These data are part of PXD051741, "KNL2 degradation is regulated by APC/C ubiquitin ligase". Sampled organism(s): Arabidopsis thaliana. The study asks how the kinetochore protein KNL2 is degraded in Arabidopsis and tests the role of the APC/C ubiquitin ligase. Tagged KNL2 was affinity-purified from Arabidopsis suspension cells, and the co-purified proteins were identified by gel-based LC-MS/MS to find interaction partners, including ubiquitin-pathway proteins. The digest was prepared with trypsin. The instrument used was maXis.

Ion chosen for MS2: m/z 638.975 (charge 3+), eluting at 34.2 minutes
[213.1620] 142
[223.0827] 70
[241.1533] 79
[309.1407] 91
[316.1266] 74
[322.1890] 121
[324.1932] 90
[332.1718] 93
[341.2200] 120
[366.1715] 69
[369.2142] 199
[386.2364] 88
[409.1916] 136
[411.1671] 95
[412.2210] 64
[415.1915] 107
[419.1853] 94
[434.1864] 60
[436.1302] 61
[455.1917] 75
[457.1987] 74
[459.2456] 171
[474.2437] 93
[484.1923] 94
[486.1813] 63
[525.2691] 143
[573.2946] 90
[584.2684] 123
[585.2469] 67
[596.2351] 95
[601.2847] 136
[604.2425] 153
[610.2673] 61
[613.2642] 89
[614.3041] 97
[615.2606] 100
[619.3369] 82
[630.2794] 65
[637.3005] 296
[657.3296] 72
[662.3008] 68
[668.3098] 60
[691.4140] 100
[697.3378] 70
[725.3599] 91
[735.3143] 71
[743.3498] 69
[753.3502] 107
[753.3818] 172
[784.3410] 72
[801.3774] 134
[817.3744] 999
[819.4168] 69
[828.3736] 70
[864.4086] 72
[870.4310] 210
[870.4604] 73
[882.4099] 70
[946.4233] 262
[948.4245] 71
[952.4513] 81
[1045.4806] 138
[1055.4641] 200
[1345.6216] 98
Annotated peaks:
* 322.1890 = y2 +FR
* 459.2456 = y3 +H
* 573.2946 = y4 +N
* 817.3744 = y6 +PM(+15.99)
* 409.1916 = y6++
* 946.4233 = y7 +E
* 1045.4806 = y8 +V
* 1345.6216 = y11 +SNV
* 241.1533 = b2 +(+26.02)-TL
* 369.2142 = b3 +Q
* 657.3296 = b6 +SNS
* 870.4310 = b8 +NV
* 753.3818 = y6-CH4SO
* 753.3502 = b7-H2O
* 213.1620 = a2
* 341.2200 = a3
* 316.1266 = int NSN
* 415.1915 = int NSNV
Proposed sequence: (+26.02)-TLQSNSNVVEPM(+15.99)NHFR, strong
Calculated mass: 1913.9054 Da
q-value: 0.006
Neutral mass: 1913.903 Da